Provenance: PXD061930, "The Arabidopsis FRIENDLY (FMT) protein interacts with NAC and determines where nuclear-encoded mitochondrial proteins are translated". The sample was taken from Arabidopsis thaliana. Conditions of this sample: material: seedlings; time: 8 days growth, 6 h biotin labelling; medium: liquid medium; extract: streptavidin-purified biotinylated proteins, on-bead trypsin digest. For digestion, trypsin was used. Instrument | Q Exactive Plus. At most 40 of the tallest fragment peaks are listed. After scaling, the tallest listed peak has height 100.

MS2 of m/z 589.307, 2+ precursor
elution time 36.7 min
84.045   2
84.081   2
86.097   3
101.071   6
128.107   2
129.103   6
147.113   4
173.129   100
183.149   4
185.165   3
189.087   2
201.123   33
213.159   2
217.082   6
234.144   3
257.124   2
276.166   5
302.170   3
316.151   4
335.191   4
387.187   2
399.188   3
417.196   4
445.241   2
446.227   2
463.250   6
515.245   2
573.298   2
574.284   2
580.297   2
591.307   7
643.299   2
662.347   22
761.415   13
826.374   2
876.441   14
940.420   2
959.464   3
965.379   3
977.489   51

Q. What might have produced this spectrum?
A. TVTDVAQQTSK
Probability: 0.99

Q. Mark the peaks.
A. 147.113 is y1 | 234.144 is y2 | 335.191 is y3 | 463.250 is y4 | 591.307 is y5 | 662.347 is y6 | 761.415 is y7 | 876.441 is y8 | 977.489 is y9 | 201.123 is b2 | 302.170 is b3 | 417.196 is b4 | 129.103 is y1-H2O | 445.241 is y4-H2O | 446.227 is y4-NH3 | 573.298 is y5-H2O | 574.284 is y5-NH3 | 399.188 is b4-H2O | 173.129 is a2 | 580.297 is precursor-H2O++ | 189.087 is internal TS | 217.082 is internal TD | 257.124 is internal QQ | 316.151 is internal VTD | 387.187 is internal TDVA | 84.045 is imm Q-NH3 | 84.081 is imm K-NH3 | 101.071 is imm Q

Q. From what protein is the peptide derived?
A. Calcium sensing receptor, chloroplastic (CAS, Q9FN48), residues 155 to 165 (not unique: other genes encoding it, 2).

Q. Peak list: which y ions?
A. y1, y2, y3, y4, y5, y6, y7, y8 and y9.

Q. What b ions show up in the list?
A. b2, b3 and b4.